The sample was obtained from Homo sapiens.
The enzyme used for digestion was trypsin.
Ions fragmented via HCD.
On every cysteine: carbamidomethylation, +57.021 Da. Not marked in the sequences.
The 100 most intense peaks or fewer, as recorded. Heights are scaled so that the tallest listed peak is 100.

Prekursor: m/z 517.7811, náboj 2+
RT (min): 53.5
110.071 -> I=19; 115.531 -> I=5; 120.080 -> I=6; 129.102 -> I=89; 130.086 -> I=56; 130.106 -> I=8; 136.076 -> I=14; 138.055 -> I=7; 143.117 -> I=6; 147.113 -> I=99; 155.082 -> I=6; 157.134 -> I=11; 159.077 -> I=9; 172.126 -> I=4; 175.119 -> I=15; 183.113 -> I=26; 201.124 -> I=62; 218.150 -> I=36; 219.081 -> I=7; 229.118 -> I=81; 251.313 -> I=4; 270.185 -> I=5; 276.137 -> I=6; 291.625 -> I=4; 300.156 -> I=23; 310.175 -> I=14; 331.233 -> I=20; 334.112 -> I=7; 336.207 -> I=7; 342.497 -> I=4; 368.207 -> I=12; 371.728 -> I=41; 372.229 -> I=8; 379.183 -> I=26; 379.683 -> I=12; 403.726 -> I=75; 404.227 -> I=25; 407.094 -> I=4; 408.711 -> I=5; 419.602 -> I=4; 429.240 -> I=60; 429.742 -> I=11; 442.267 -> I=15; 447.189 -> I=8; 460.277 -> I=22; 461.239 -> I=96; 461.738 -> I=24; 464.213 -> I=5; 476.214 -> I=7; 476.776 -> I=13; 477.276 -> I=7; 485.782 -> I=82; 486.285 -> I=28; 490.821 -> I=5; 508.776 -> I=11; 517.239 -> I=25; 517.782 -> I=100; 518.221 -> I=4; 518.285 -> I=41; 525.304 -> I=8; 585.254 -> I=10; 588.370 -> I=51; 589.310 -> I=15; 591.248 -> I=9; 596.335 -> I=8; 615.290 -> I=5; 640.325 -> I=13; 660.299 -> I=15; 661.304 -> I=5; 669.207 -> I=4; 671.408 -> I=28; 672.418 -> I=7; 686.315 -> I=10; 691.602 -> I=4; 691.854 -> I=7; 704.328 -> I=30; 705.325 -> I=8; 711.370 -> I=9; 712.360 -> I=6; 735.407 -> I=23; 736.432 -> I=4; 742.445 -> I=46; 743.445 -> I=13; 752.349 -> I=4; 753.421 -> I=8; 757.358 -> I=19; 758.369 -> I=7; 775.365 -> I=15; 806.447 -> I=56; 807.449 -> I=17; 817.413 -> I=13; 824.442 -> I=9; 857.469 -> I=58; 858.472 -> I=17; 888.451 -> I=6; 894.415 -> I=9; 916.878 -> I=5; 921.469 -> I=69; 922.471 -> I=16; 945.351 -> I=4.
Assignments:
* 147.113 = y1
* 218.150 = y2
* 331.233 = y3
* 460.277 = y4
* 588.370 = y5
* 735.407 = y6
* 368.207 = y6++
* 806.447 = y7
* 403.726 = y7++
* 921.469 = y8
* 461.239 = y8++
* 229.118 = b2
* 300.156 = b3
* 447.189 = b4
* 704.328 = b6
* 817.413 = b7
* 888.451 = b8
* 129.102 = y1-H2O
* 130.086 = y1-NH3
* 442.267 = y4-H2O
* 671.408 = y6-CH4SO
* 336.207 = y6-CH4SO++
* 742.445 = y7-CH4SO
* 371.728 = y7-CH4SO++
* 857.469 = y8-CH4SO
* 429.240 = y8-CH4SO++
* 686.315 = b6-H2O
* 201.124 = a2
* 485.782 = precursor-CH4SO++
* 508.776 = precursor-H2O++
* 517.782 = precursor++
* 219.081 = int AM[Oxidation]
* 276.137 = int M[Oxidation]K
* 130.106 = y1-H2O 13C
* 372.229 = y7-CH4SO++ 13C
* 404.227 = y7++ 13C
* 429.742 = y8-CH4SO++ 13C
* 461.738 = y8++ 13C
* 486.285 = precursor-CH4SO++ 13C
* 518.285 = precursor++ 13C
* 705.325 = b6 13C
* 743.445 = y7-CH4SO 13C
* 807.449 = y7 13C
* 858.472 = y8-CH4SO 13C
* 922.471 = y8 13C
First choice: LDAM[Oxidation]KELAK - confident
Formula: C44H79N11O15S
Calculated monoisotopic mass: 1033.5478 Da
Intensity explained: 77%
Backbone bonds with an ion: 8 of 8
Protein: Engulfment and cell motility protein 2 (ELMO2, Q96JJ3)